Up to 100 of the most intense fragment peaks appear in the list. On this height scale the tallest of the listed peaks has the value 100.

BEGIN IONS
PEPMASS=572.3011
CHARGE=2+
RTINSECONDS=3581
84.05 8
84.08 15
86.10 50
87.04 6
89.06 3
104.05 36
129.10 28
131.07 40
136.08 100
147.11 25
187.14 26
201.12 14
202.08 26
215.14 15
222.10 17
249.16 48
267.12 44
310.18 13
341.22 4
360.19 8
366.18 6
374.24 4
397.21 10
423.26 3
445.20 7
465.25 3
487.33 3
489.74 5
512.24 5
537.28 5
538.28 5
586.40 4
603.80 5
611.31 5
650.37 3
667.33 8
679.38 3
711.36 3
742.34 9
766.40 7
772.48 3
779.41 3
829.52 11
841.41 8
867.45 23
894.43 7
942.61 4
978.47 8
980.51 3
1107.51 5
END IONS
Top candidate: YLTVEDIYK, 99%
Modifications: none; Calculated mass: 1142.5859 Da; Mass error: +1.5 ppm; Matched intensity: 58%; Protein match: Aminodeoxychorismate lyase (PF3D7_1458400, Q8IKP7); Protein positions: 77-85; Species: Plasmodium falciparum
Labelled peaks: 84.05 is E-H2O immonium, 84.08 is K-NH3 immonium, 86.10 is L/I immonium, 129.10 is y(1)-H2O, 136.08 is Y immonium, 147.11 is y(1), 187.14 is internal LT-CO, 201.12 is internal TV, 215.14 is internal LT, 249.16 is a(2), 310.18 is y(2), 360.19 is b(3)-H2O, 423.26 is y(3), 445.20 is internal TVED, 538.28 is y(4), 667.33 is y(5), 766.40 is y(6), 867.45 is y(7), 980.51 is y(8)
Looks chimeric with: MYTIVEHVMVDSYK, charge 3, m/z 572.28; its peaks: 512.24 is y(4), 742.34 is y(6), 841.41 is y(7), 978.47 is y(8), 1107.51 is y(9)

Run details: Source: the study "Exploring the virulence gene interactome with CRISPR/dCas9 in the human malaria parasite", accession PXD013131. Species: Plasmodium falciparum 3D7. The proteins had been digested by trypsin. The mass spectrometer used was Q Exactive HF-X, with HCD as the fragmentation method.